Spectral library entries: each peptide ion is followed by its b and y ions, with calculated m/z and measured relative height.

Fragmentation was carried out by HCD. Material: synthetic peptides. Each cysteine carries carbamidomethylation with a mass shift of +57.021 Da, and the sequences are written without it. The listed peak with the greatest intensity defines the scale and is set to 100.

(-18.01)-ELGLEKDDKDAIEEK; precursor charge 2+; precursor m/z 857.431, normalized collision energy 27
(784.378, 100) b14++
(405.198, 89) y3+
(1309.663, 89) b12+
(595.799, 77) y10++
(276.155, 74) y2+
(589.319, 69) y5+
(1062.495, 68) y9+
(1190.590, 68) y10+
(1438.706, 67) b13+
(147.113, 52) y1+
(882.420, 52) b8+
(660.320, 46) y11++
(1125.542, 46) b10+
(767.393, 45) b7+
(395.229, 43) b4+
(1196.579, 43) b11+
(719.857, 37) b13++
(832.441, 37) y7+
(1319.633, 35) y11+
(1010.515, 32) b9+
(524.271, 29) b5+
(745.373, 28) y13++
(704.346, 25) y6+
(947.468, 23) y8+
(518.282, 21) y4+
(716.862, 21) y12++

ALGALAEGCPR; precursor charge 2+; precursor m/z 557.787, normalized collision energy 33
(689.304, 100) y6+
(242.150, 66) b3+
(930.446, 64) y9+
(802.388, 51) y7+
(618.266, 46) y5+
(313.187, 43) b4+
(489.224, 41) y4+
(185.128, 32) b2+
(272.172, 10) y2+
(873.425, 9) y8+
(175.119, 6) y1+
(426.271, 5) b5+
(432.202, 4) y3+
(401.697, 3) y7++
(497.308, 1) b6+

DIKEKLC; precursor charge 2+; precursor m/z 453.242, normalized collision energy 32
(677.365, 100) y5+
(179.048, 61) y1+
(549.270, 60) y4+
(339.186, 51) y5++
(395.728, 30) y6++
(420.228, 23) y3+
(292.133, 20) y2+
(229.118, 7) b2+
(486.256, 7) b4+
(727.435, 6) b6+
(614.351, 4) b5+
(357.213, 2) b3+

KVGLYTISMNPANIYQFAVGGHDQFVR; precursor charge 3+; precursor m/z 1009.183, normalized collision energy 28
(915.443, 100) y8+
(1085.549, 42) y10+
(1232.617, 42) y11+
(1014.512, 41) y9+
(1107.587, 34) b10+
(751.905, 31) b14++
(1360.676, 27) y12+
(1523.739, 27) y13+
(959.982, 23) y17++
(1126.039, 22) y20++
(549.314, 20) y4+
(858.422, 20) y7+
(775.471, 19) b7+
(175.119, 18) y1+
(695.363, 18) b13++
(458.225, 14) y8++
(507.759, 12) y9++
(664.341, 12) y5+
(762.373, 12) y13++
(561.340, 11) b5+
(801.400, 11) y6+
(398.276, 10) b4+
(616.812, 10) y11++
(971.001, 10) b17++
(1314.637, 10) y23++
(1017.003, 9) y18++
(1233.105, 9) y22++
(1275.677, 9) b12+
(1389.719, 9) b13+
(543.278, 8) y10++
(993.544, 8) b9+
(1082.523, 8) y19++
(1502.804, 8) b14+
(1182.581, 7) y21++
(602.823, 6) b11++
(662.387, 6) b6+
(680.841, 6) y12++
(1665.867, 6) b15+
(1750.866, 6) y15+
(401.204, 5) y6++
(421.256, 5) y3+
(554.297, 5) b10++
(638.342, 5) b12++
(818.915, 5) y14++
(862.503, 5) b8+
(875.937, 5) y15++
(1399.690, 5) y25++
(228.171, 4) b2+
(833.437, 4) b15++
(897.466, 4) b16++
(1006.519, 4) b18++
(274.187, 3) y2+
(1239.118, 3) b23++
(1426.215, 3) b26++
(1636.823, 3) y14+
(1793.925, 3) b16+
(1918.956, 3) y17+
(1056.053, 2) b19++
(1371.179, 2) y24++
(1449.224, 2) y26++

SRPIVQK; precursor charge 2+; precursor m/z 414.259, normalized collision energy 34
(553.346, 100) b5+
(454.277, 82) b4+
(147.113, 33) y1+
(681.404, 31) b6+
(244.140, 23) b2+
(584.377, 8) y5+
(275.171, 7) y2+
(374.240, 6) y3+
(277.176, 4) b5++
(244.166, 2) y4++
(341.193, 2) b3+
(292.692, 1) y5++

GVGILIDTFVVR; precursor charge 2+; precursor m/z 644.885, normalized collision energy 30
(849.483, 100) y7+
(962.567, 76) y8+
(736.399, 66) y6+
(327.203, 43) b4+
(214.119, 31) b3+
(621.372, 30) y5+
(440.287, 18) b5+
(1132.672, 11) y10+
(157.097, 10) b2+
(175.119, 9) y1+
(520.324, 7) y4+
(274.187, 5) y2+
(373.256, 5) y3+
(481.787, 3) y8++
(553.371, 3) b6+
(1075.651, 2) y9+

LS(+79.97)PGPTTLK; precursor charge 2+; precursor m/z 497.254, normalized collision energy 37
(616.366, 100) y6+
(713.419, 49) y7+
(559.345, 47) y5+
(147.113, 26) y1+
(281.090, 18) b2+
(361.245, 18) y3+
(357.213, 14) y7++
(260.197, 12) y2+
(280.176, 8) y5++
(462.292, 4) y4+

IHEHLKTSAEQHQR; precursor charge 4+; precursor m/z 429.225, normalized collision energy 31
(534.269, 100) y13+++
(440.236, 66) y3+
(478.731, 59) y8++
(303.178, 52) y2+
(517.252, 49) b4+
(251.150, 48) b2+
(568.295, 35) y4+
(428.207, 31) y7++
(380.193, 28) b3+
(956.454, 28) y8+
(542.778, 27) y9++
(855.407, 25) y7+
(220.622, 24) y3++
(768.375, 24) y6+
(697.338, 23) y5+
(488.583, 21) y12+++
(175.119, 20) y1+
(667.850, 19) y11++
(384.691, 18) y6++
(445.569, 16) y11+++
(599.320, 16) y10++
(630.336, 12) b5+
(732.371, 9) y12++
(362.188, 8) y9+++
(259.130, 7) b4++
(379.719, 7) b6++
(573.799, 7) b10++
(1084.549, 7) y9+
(284.651, 6) y4++
(349.172, 6) y5++
(509.277, 3) b9++
(399.883, 2) y10+++
(471.241, 2) b12+++

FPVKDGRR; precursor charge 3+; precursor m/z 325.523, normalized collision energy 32
(194.624, 100) y3++
(365.720, 100) y6++
(175.119, 76) y1+
(316.185, 68) y5++
(414.246, 58) y7++
(388.242, 18) y3+
(503.268, 10) y4+
(245.128, 7) b2+

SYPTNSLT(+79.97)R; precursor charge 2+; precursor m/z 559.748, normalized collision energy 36
(175.119, 100) y1+
(868.392, 74) y7+
(434.700, 64) y7++
(251.103, 31) b2+
(670.292, 13) y5+

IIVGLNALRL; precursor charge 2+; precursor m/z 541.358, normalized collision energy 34
(855.541, 100) y8+
(756.473, 62) y7+
(227.175, 58) b2+
(586.367, 22) y5+
(699.451, 8) y6+
(472.324, 6) y4+
(968.625, 6) y9+
(401.287, 5) y3+
(288.203, 4) y2+
(383.265, 4) b4+
(428.274, 4) y8++
(326.244, 3) b3+
(350.229, 1) y6++

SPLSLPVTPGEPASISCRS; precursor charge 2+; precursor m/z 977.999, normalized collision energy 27
(1457.705, 100) y14+
(1160.536, 59) y11+
(498.292, 40) b5+
(729.356, 34) y14++
(385.208, 33) b4+
(298.176, 26) b3+
(877.420, 21) y8+
(1261.584, 20) y12+
(785.898, 10) y15++
(795.461, 10) b8+
(509.214, 8) y4+
(694.413, 8) b7+
(631.296, 7) y12++
(185.092, 6) b2+
(580.772, 6) y11++
(1360.653, 5) y13+
(595.345, 4) b6+
(1078.578, 4) b11+
(1570.789, 4) y15+
(709.330, 3) y6+
(1063.484, 3) y10+
(1657.821, 3) y16+
(422.182, 2) y3+
(622.298, 2) y5+
(829.414, 1) y16++
(934.483, 1) y18++
(1006.462, 1) y9+